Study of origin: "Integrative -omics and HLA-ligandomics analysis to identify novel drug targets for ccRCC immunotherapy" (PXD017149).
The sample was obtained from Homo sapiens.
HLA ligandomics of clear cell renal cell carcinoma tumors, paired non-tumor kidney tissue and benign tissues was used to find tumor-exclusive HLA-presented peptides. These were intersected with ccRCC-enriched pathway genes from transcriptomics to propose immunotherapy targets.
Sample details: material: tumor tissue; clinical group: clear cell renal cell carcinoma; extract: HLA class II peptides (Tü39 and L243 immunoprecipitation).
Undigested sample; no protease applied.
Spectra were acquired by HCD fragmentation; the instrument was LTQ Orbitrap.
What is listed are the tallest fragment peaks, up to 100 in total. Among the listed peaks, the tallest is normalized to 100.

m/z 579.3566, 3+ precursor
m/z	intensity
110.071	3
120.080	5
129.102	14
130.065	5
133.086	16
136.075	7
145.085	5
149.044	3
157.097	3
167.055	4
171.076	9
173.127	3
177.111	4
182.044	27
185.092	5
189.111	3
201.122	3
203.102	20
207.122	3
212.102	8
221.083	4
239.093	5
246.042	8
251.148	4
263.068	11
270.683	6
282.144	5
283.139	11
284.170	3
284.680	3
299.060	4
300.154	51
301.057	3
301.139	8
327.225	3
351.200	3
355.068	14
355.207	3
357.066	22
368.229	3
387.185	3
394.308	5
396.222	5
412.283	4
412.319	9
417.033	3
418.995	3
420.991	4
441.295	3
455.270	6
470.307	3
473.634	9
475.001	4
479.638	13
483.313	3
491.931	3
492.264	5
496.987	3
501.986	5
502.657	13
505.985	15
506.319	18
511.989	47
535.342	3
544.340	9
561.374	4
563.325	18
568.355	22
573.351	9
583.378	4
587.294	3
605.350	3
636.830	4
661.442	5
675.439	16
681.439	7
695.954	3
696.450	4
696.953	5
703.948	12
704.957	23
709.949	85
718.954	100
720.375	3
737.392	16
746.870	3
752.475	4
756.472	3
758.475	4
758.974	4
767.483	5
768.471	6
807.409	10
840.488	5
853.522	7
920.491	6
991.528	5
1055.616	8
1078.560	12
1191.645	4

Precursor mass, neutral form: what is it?
By the relation M = (m/z − 1.00728) × 3, M is 1735.048 Da.

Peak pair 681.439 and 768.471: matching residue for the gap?
For a gap of 87.032, the match is serine (S), with residue mass 87.032.

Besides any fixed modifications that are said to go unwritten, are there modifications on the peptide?
No.

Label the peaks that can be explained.
203.102: y2 +PS, 300.154: y3 +P, 387.185: y4 +S, 840.488: y8, 1055.616: y10 +SK, 455.270: b4, 568.355: b5 +I, 284.680: b5^2, 681.439: b6 +L, 768.471: b7 +S, 583.378: b10^2 +KLR, 675.439: b12^2 +LA, 718.954: b13^2 +S, 767.483: b14^2 +P, 185.092: y2-H2O, 282.144: y3-H2O, 709.949: b13-H2O^2, 758.475: b14-H2O^2, 758.974: b14-NH3^2, 573.351: parent-H2O^3

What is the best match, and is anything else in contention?
IRGQILSKLRLASPPS
P(correct): 0.99

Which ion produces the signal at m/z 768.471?
That peak, m/z 768.471, is b7: the first 7 residues (IRGQILS), charge 1+.

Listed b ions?
b4, b5, b6, b7, b10, b12, b13 and b14.

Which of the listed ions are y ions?
y2, y3, y4, y8 and y10.